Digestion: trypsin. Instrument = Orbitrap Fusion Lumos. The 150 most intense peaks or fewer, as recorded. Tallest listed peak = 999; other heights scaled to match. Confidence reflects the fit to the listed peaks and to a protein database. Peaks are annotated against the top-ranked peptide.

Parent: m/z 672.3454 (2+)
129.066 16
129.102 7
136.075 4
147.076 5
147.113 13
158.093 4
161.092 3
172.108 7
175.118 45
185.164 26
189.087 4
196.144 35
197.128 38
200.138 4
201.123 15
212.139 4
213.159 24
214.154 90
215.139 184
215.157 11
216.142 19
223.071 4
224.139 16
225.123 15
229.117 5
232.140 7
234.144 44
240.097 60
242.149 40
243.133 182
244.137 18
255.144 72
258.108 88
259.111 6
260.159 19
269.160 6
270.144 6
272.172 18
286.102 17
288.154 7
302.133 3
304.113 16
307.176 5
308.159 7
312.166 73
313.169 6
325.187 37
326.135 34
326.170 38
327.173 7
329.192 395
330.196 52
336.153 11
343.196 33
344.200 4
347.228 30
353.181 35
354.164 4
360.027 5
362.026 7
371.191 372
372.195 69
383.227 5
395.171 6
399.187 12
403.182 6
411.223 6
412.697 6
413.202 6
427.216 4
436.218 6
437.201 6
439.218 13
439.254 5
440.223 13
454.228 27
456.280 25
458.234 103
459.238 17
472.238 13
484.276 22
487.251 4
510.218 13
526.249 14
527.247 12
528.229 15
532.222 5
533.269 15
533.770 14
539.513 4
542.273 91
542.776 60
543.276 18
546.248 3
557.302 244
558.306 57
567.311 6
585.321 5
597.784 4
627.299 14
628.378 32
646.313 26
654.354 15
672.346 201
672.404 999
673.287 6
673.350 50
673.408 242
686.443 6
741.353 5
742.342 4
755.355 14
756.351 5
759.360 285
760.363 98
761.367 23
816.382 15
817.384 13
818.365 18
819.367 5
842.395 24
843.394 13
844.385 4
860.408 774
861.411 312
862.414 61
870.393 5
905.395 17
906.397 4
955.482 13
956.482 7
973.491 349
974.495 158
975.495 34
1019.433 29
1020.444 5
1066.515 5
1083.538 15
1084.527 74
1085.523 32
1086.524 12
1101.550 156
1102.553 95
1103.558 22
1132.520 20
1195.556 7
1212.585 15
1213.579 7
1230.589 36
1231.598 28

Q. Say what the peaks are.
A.
- 175.12: y1
- 232.14: y2
- 329.19: y3
- 458.23: y4
- 557.30: y5
- 759.36: y7
- 860.41: y8
- 973.49: y9
- 487.25: y9++
- 1101.55: y10
- 1230.59: y11
- 243.13: b2
- 371.19: b3
- 484.28: b4
- 585.32: b5
- 158.09: y1-NH3
- 312.17: y3-NH3
- 440.22: y4-H2O
- 741.35: y7-H2O
- 842.40: y8-H2O
- 955.48: y9-H2O
- 1083.54: y10-H2O
- 1084.53: y10-NH3
- 542.27: y10-H2O++
- 1212.59: y11-H2O
- 225.12: b2-H2O
- 353.18: b3-H2O
- 354.16: b3-NH3
- 567.31: b5-H2O
- 215.14: a2
- 343.20: a3
- 456.28: a4
- 672.35: p++
- 161.09: int. TS-CO
- 189.09: int. TS
- 201.12: int. VE-CO
- 214.15: int. QI-CO
- 229.12: int. VE
- 240.10: int. EQ-H2O
- 242.15: int. QI
- 258.11: int. EQ
- 286.10: int. TSD-H2O
- 302.13: int. SDV
- 304.11: int. TSD
- 308.16: int. VEP-H2O
- 326.17: int. VEP
- 403.18: int. TSDV
- 472.24: int. EQIT
- 215.16: int. QI-CO M+1
- 216.14: a2 M+1
- 244.14: b2 M+1
- 259.11: int. EQ M+1
- 313.17: y3-NH3 M+1
- 327.17: int. VEP M+1
- 330.20: y3 M+1
- 344.20: a3 M+1
- 372.20: b3 M+1
- 459.24: y4 M+1
- 542.78: y10-H2O++ M+1
- 543.28: y10-H2O++ M+2
- 558.31: y5 M+1
- 760.36: y7 M+1
- 761.37: y7 M+2
- 843.39: y8-H2O M+1
- 844.39: y8-H2O M+2
- 861.41: y8 M+1
- 862.41: y8 M+2
- 956.48: y9-H2O M+1
- 974.50: y9 M+1
- 975.50: y9 M+2
- 1085.52: y10-NH3 M+1
- 1086.52: y10-NH3 M+2
- 1102.55: y10 M+1
- 1103.56: y10 M+2
- 1213.58: y11-H2O M+1
- 1231.60: y11 M+1

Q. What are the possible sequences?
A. IEQITSDVEPGR - almost certain

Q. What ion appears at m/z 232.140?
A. At m/z 232.140 the ion is y2, which denotes the last 2 residues (GR), charge 1+.